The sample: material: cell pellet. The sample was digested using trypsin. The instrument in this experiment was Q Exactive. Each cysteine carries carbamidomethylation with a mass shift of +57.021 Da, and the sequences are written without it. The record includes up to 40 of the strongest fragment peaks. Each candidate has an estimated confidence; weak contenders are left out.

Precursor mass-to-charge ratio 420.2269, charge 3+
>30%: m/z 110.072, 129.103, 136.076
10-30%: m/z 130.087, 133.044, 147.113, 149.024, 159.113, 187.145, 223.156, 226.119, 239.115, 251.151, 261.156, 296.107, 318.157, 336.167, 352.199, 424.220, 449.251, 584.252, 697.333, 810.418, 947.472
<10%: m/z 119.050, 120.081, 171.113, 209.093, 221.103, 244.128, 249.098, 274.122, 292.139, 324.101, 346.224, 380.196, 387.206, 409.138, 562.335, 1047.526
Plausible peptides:
  IPTHIICYNK, probability 0.99
Modifications: only the fixed ones
Chemical formula: C57H91N15O15S
Error: +3.9 ppm
Backbone bonds with an ion: 7 of 9
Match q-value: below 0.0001
Protein match: Selenium metabolism protein YedF (yedF, A0A0B7GUF4)
Location: 121-130
Residues whose order the peaks leave open: I1-T3
Peak annotations:
- 110.072: imm H
- 129.103: y(1)-H2O
- 130.087: y(1)-NH3
- 133.044: imm C(cam)
- 136.076: imm Y
- 147.113: y(1)
- 221.103: internal-TH-H2O
- 223.156: internal-HI-CO
- 239.115: internal-TH
- 244.128: y(2)-NH3
- 251.151: internal-HI
- 261.156: y(2)
- 274.122: internal-IC
- 296.107: internal-CY-CO
- 318.157: internal-PTH-H2O
- 324.101: internal-CY
- 336.167: internal-PTH
- 352.199: internal-THI
- 387.206: internal-IIC
- 424.220: y(3)
- 449.251: b(4)
- 562.335: b(5)
- 584.252: y(4)
- 697.333: y(5)
- 810.418: y(6)
- 947.472: y(7)